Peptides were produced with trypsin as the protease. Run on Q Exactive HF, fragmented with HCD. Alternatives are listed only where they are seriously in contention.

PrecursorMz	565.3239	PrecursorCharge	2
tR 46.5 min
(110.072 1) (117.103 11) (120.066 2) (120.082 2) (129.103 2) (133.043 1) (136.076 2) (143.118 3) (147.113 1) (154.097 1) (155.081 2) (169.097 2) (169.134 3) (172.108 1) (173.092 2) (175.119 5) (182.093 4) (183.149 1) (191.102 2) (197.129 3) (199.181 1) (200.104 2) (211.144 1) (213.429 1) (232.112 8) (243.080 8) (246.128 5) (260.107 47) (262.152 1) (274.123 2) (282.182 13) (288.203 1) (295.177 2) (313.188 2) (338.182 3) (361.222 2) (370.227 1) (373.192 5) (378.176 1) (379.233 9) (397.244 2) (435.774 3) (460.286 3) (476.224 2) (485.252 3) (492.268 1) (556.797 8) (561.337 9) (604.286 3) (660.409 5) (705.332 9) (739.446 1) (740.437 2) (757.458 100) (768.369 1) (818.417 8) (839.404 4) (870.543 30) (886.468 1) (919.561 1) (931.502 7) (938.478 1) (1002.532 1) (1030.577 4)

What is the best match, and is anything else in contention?
1. VC(+57.02)LPVTVVSR [confident]

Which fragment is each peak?
| m/z | ion |
|---|---|
| 175.12 | y1 |
| 262.15 | y2 |
| 361.22 | y3 |
| 460.29 | y4 |
| 561.34 | y5 |
| 660.41 | y6 |
| 757.46 | y7 |
| 379.23 | y7++ |
| 870.54 | y8 |
| 435.77 | y8++ |
| 1030.58 | y9 |
| 260.11 | b2 |
| 373.19 | b3 |
| 739.45 | y7-H2O |
| 740.44 | y7-NH3 |
| 370.23 | y7-H2O++ |
| 232.11 | a2 |
| 169.13 | internal-PV-CO |
| 183.15 | internal-LP-CO |
| 197.13 | internal-PV |
| 211.14 | internal-LP |
| 246.13 | internal-C(+57.02)L-CO |
| 274.12 | internal-C(+57.02)L |
| 397.24 | internal-PVTV |
| 133.04 | C(cam) immonium |
Likely interfering peptide: QAILTQWDR/2 at m/z 565.80, with b2 200.10, b3 313.19, y3 476.22, y4 604.29, y5 705.33, y6 818.42, y7 931.50, y8 1002.53